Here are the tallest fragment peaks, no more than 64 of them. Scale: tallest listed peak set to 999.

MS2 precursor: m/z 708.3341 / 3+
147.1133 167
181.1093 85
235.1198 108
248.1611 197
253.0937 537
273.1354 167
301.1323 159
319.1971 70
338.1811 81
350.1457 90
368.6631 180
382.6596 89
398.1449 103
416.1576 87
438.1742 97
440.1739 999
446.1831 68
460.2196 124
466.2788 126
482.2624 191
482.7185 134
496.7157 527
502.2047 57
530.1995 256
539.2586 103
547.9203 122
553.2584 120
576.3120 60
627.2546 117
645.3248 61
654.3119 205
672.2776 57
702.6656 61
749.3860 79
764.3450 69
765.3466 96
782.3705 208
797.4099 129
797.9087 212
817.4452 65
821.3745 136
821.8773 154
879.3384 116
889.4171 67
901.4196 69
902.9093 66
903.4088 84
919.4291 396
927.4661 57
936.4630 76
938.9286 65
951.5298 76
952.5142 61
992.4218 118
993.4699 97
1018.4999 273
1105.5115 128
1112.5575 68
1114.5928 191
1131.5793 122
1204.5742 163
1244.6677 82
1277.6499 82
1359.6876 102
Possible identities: {"HDYNPHDLIVHQGDYATK": "firm, 99%"}
Chemical formula: C94H135N27O30
Calculated mass: 2121.9868 Da
Explained intensity: 75%
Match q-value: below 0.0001
Source protein: Formate dehydrogenase (FUG_LOCUS356091, A0A2H3FX33)
Residues: 340-357
Species: Gibberella zeae
Precursor neutral mass: 2121.980 Da
Order not fixed by the main ion series: G13-D14
Ions assigned: 147.1133 -> y(1), 235.1198 -> int. PH, 248.1611 -> y(2), 253.0937 -> b(2), 319.1971 -> y(3), 350.1457 -> int. PHD, 382.6596 -> b(6)++, 398.1449 -> b(3)-H2O, 416.1576 -> b(3), 438.1742 -> int. HQGD, 440.1739 -> b(7)++, 460.2196 -> y(8)++, 482.2624 -> y(4), 496.7157 -> b(8)++, 502.2047 -> a(4), 530.1995 -> b(4), 553.2584 -> b(9)++, 576.3120 -> int. PHDLI, 627.2546 -> b(5), 654.3119 -> y(6), 702.6656 -> p-NH3+++, 765.3466 -> y(7)-NH3, 782.3705 -> y(7), 797.4099 -> y(14)++, 797.9087 -> y(14)++ iso1, 821.3745 -> b(14)++, 821.8773 -> b(14)++ iso1, 879.3384 -> b(7), 901.4196 -> y(8)-H2O, 902.9093 -> b(15)++, 903.4088 -> b(15)++ iso1, 919.4291 -> y(8), 992.4218 -> b(8), 993.4699 -> y(17)++, 1018.4999 -> y(9), 1105.5115 -> b(9), 1131.5793 -> y(10), 1204.5742 -> b(10), 1244.6677 -> y(11), 1359.6876 -> y(12)

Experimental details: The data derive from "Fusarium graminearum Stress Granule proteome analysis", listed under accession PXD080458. Sample organism: Fusarium graminearum. Recorded for this sample: extract: stress granule-enriched fraction. enzyme=trypsin. Data were collected on Q Exactive.